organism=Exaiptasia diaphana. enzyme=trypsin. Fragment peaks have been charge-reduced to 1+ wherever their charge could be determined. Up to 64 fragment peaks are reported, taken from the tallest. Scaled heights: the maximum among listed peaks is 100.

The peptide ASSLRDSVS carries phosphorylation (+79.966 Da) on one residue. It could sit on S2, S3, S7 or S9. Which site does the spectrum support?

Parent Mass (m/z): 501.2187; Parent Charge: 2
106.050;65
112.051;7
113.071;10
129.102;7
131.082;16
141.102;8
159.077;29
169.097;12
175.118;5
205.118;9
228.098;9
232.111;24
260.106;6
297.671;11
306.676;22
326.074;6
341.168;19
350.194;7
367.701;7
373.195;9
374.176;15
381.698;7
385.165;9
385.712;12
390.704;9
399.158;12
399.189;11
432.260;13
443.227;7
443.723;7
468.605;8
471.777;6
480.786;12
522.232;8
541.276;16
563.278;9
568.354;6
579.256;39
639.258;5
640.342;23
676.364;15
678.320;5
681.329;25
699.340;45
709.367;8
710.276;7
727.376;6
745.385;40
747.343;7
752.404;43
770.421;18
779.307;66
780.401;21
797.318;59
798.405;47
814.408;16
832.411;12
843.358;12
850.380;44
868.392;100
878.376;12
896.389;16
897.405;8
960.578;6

The modification must be on S3, not on S2, to fit b2+ at 159.077 and y7+ at 843.358. ion(s): b3+ at 326.074, y5+ at 563.278 and y6+ at 676.364 | fits: S3 | does not fit: S7. Compatible with y1+ at 106.050, b7+ at 797.318 and b8+ at 896.389: S3. Not compatible: S9. The modification sits at S3, so the peptide is ASS[Phospho]LRDSVS.

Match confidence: 0.99
Explained peaks: 106.050 = y1+, 131.082 = a2+, 159.077 = b2+, 205.118 = y2+, 228.098 = b3-H3PO4+, 326.074 = b3+, 373.195 = y7-H3PO4++, 399.158 = b7++, 563.278 = y5+, 676.364 = y6+, 699.340 = b7-H3PO4+, 745.385 = y7-H3PO4+, 779.307 = b7-H2O+, 797.318 = b7+, 798.405 = b8-H3PO4+, 832.411 = y8-H3PO4+, 843.358 = y7+, 868.392 = a8+, 878.376 = b8-H2O+, 896.389 = b8+